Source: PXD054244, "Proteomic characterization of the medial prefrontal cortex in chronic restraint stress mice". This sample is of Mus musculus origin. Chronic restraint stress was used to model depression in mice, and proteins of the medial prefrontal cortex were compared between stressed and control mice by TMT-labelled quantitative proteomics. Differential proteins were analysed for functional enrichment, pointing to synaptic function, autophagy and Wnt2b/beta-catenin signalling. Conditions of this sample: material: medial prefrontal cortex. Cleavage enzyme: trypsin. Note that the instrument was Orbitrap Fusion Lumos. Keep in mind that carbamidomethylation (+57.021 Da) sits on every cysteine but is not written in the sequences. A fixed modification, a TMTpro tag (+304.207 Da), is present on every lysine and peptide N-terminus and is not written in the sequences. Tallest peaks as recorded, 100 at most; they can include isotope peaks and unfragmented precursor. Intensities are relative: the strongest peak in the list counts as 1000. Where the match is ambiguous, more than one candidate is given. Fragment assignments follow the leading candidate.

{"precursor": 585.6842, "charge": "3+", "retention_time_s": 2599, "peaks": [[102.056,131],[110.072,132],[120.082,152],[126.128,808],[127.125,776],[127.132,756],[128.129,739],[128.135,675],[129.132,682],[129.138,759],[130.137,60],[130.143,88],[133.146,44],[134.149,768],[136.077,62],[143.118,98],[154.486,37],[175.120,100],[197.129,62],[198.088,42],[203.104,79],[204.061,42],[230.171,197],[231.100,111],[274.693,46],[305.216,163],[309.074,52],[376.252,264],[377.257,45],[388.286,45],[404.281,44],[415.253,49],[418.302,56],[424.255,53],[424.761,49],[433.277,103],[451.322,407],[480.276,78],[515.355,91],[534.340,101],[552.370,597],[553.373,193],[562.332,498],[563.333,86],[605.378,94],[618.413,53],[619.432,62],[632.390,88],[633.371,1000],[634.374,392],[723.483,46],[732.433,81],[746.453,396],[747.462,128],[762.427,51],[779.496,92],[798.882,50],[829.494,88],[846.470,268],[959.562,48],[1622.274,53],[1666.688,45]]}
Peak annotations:
y1 +K 451.322
y2 +T 552.370
y5 +GGI 779.496
b1 +A 376.252
b2 +W 562.332
b3 +A 633.371
b4 +I 746.453
b5-H2O 829.494
a2 534.340
a3 605.378
internal-TE-CO 203.104
internal-TE 231.100
imm E 102.056
cleaved tag 305.216
reporter ion 126.128
reporter ion 127.125
reporter ion 127.132
reporter ion 128.129
reporter ion 128.135
reporter ion 129.132
reporter ion 129.138
reporter ion 130.137
reporter ion 130.143
reporter ion 133.146
reporter ion 134.149
b1 isotope 377.257
y2 isotope 553.373
b2 isotope 563.333
b3 isotope 634.374
b4 isotope 747.462
Top candidate: AWAITEGGITK, probability 99%
PTMs: only the fixed ones; Bonds covered: 7 of 10; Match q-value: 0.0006; Order not shown by the fragments: T5-E6, G7-I9